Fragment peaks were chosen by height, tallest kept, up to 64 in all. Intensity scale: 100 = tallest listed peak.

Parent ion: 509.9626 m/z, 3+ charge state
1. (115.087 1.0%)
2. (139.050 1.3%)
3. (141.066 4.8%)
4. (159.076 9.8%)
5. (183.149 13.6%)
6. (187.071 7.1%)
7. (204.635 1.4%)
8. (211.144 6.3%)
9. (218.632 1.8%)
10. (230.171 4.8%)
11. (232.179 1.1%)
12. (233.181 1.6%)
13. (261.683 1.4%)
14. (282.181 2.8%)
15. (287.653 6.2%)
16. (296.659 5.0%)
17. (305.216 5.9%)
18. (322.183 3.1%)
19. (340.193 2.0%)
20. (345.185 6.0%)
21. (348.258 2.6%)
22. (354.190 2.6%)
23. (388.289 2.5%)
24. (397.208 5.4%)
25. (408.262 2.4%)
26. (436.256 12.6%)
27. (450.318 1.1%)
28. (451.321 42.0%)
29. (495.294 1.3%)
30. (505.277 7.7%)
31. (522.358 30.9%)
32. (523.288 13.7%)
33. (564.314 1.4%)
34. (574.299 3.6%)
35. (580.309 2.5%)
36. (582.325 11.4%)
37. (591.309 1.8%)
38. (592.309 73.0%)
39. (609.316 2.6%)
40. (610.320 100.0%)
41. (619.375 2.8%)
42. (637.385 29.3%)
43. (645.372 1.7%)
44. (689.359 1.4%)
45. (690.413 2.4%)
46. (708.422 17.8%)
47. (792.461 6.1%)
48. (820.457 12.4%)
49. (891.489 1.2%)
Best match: [+304.2071]-MSSPLADAK[+304.2071] (confident, 99%)
PTMs: a TMTpro tag on the N-terminus and a TMTpro tag on K9 | Molecular formula: C54[13C]14H116N12[15N]4O20S | Monoisotopic mass: 1526.8624 Da | Backbone bonds with an ion: 7 of 8 | Protein's organism: Homo sapiens | Precursor neutral mass: 1526.866 Da
Ions assigned: 159.076 (AD-CO internal), 183.149 (PL-CO internal), 187.071 (AD internal), 211.144 (PL internal), 261.683 (y2++), 282.181 (PLA internal), 305.216 (tag ion), 397.208 (PLAD internal), 408.262 (a1), 436.256 (b1), 451.321 (y1), 495.294 (a2), 505.277 (b2-H2O), 522.358 (y2), 523.288 (b2), 582.325 (a3), 592.309 (b3-H2O), 610.320 (b3), 619.375 (y3-H2O), 637.385 (y3), 689.359 (b4-H2O), 690.413 (y4-H2O), 708.422 (y4), 792.461 (a5), 820.457 (b5), 891.489 (b6)

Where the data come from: Material from Homo sapiens was analysed. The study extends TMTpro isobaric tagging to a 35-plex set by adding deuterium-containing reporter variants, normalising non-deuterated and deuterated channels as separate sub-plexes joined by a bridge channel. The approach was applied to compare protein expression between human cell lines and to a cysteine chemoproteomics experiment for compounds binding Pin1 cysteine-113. Digestion was done with trypsin. Fragmentation used: HCD.